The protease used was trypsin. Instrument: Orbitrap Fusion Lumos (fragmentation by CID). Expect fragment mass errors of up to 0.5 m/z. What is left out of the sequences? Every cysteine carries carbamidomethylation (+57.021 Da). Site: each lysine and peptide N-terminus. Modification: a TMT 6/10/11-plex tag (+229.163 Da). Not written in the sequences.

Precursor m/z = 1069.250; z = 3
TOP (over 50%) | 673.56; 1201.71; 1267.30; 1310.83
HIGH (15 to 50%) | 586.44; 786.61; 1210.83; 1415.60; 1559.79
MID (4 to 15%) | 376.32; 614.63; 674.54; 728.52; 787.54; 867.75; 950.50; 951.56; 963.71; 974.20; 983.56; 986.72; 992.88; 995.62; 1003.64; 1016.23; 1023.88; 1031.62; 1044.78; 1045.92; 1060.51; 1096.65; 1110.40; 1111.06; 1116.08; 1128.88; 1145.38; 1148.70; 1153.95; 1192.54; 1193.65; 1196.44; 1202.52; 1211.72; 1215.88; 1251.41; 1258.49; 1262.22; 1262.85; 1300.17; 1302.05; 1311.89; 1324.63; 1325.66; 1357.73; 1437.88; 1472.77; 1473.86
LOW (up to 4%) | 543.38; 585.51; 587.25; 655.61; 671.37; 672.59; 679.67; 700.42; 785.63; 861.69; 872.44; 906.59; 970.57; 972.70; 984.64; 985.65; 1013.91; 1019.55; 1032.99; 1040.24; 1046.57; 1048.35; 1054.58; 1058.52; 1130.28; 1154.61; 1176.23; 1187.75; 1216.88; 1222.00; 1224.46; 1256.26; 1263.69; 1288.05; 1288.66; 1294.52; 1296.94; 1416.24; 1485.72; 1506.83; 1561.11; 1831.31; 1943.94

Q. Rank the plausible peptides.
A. LEAAGGPSALNFDSPSSLFESLISPIK
Confidence in the match: 99%

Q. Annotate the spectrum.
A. 376.32 y1, 543.38 b3, 586.44 y3, 587.25 y3+i, 671.37 b5, 673.56 y4, 674.54 y4+i, 728.52 b6, 786.61 y5, 787.54 y5+i, 867.75 y14²⁺, 872.44 b16²⁺, 963.71 b18-H2O²⁺, 972.70 b18²⁺, 983.56 b9, 984.64 b9+i, 986.72 y7, 1096.65 b10, 1110.40 b20²⁺, 1145.38 b21-H2O²⁺, 1153.95 b21²⁺, 1201.71 b22-H2O²⁺, 1210.83 b22²⁺, 1262.85 y9, 1263.69 y9+i, 1267.30 b23²⁺, 1296.94 y23²⁺, 1302.05 b24-H2O²⁺ or b24-NH3²⁺, 1310.83 b24²⁺, 1357.73 b12, 1415.60 b26²⁺, 1472.77 b13, 1473.86 b13+i, 1559.79 b14, 1943.94 b18

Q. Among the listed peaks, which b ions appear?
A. b3, b5, b6, b9, b10, b12, b13, b14, b16, b18, b20, b21, b22, b23, b24 and b26.

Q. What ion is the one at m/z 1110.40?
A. m/z 1110.40 is labelled b20²⁺, which refers to the first 20 residues (LEAAGGPSALNFDSPSSLFE), charge 2+.